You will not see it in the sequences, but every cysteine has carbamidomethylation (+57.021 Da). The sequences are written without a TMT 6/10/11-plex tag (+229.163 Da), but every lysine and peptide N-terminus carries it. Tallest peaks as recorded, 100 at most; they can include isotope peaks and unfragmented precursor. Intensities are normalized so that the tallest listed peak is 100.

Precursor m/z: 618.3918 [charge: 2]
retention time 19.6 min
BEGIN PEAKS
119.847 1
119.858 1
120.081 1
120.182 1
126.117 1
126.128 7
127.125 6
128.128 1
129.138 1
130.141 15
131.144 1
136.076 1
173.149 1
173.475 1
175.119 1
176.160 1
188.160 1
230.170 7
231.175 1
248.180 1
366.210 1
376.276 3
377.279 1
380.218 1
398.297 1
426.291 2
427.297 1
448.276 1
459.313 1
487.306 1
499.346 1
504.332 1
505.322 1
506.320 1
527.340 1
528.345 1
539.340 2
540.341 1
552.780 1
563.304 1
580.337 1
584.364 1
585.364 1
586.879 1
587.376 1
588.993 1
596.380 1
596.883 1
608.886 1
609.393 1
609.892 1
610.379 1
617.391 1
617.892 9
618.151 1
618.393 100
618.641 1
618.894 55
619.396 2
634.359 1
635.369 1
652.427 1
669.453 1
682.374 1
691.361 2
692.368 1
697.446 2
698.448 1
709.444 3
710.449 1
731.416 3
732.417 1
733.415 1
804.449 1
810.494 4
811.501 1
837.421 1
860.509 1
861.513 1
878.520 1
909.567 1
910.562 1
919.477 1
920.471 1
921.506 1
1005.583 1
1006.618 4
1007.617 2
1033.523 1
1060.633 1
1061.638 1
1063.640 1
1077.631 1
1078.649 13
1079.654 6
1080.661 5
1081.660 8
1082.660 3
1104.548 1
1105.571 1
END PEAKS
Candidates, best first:
* PVTGIYK: confident
Elemental formula: C53[13C]8H100N10[15N]2O14
Theoretical neutral mass: 1234.7691 Da
Error: -0.0 ppm
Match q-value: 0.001
Protein: Uncharacterized protein (CHLRE_07g321400v5, A0A2K3DJ22)
Residues: 1079-1085
Species: Chlamydomonas reinhardtii
Measured neutral mass: 1234.769 Da
Order taken from the database: none
Identified fragments:
* 126.117 = reporter
* 126.128 = reporter
* 127.125 = reporter
* 128.128 = reporter
* 129.138 = reporter
* 130.141 = reporter
* 131.144 = reporter
* 136.076 = Y immonium
* 230.170 = tag ion
* 231.175 = tag ion isotope
* 376.276 = y1
* 377.279 = y1 isotope
* 398.297 = a2
* 426.291 = b2
* 427.297 = b2 isotope
* 499.346 = a3
* 527.340 = b3
* 528.345 = b3 isotope
* 539.340 = y2
* 540.341 = y2 isotope
* 584.364 = b4
* 585.364 = b4 isotope
* 609.393 = precursor-H2O(2+)
* 609.892 = precursor-H2O(2+) isotope
* 618.393 = precursor(2+)
* 618.894 = precursor(2+) isotope
* 619.396 = precursor(2+) 2nd isotope
* 652.427 = y3
* 669.453 = a5
* 697.446 = b5
* 698.448 = b5 isotope
* 709.444 = y4
* 710.449 = y4 isotope
* 810.494 = y5
* 811.501 = y5 isotope
* 860.509 = b6
* 861.513 = b6 isotope
* 909.567 = y6

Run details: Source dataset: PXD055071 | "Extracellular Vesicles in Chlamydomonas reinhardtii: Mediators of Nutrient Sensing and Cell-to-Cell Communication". This one is from Chlamydomonas reinhardtii. Recorded for this sample: material: extracellular vesicles from culture medium. Digestion of the proteins employed trypsin. Fragmentation was carried out by HCD, with Orbitrap Fusion as the instrument.